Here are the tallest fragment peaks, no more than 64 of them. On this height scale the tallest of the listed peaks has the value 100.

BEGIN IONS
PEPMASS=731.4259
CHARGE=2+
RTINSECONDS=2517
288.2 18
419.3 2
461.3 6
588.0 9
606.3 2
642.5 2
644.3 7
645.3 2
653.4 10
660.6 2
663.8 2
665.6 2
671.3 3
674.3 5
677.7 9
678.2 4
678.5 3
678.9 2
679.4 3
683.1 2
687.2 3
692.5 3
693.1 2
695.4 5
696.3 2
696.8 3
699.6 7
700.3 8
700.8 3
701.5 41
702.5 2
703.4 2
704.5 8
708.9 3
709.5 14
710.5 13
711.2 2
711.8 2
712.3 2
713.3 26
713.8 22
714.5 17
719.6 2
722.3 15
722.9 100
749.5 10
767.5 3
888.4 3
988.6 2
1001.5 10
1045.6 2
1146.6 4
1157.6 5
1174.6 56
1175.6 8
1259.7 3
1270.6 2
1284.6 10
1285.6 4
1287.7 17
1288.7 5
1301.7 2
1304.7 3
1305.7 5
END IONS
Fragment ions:
b8: 1174.6
y2: 288.2
b9: 1287.7
precursor-H2O^2: 722.3
y9: 1001.5
b8^2: 588.0
b8 iso1: 1175.6
b1: 461.3
b9 iso1: 1288.7
b8-NH3: 1157.6
a8: 1146.6
a9: 1259.7
y8: 888.4
y6-H2O: 671.3
b6: 988.6
b7: 1045.6
Rank 1: (+304.21)-RLAQTNGELR [very high, 99%]
Molecular formula: C55[13C]7H109N19[15N]2O19; Monoisotopic mass: 1460.8384 Da; Backbone bonds with an ion: 6 of 9; Taxon: Streptomyces formicae; Observed mass: 1460.837 Da; Termini: one end was not made by the enzyme

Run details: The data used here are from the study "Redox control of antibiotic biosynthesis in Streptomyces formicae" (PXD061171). The analysed material came from Streptomyces formicae. The sample: material: whole-cell biomass; medium: SFM agar; time: 5 days growth. Proteolysis was carried out with trypsin. MS/MS on Orbitrap Eclipse, fragmentation by CID. Fragments were measured at unit resolution, so match them within 0.5 m/z.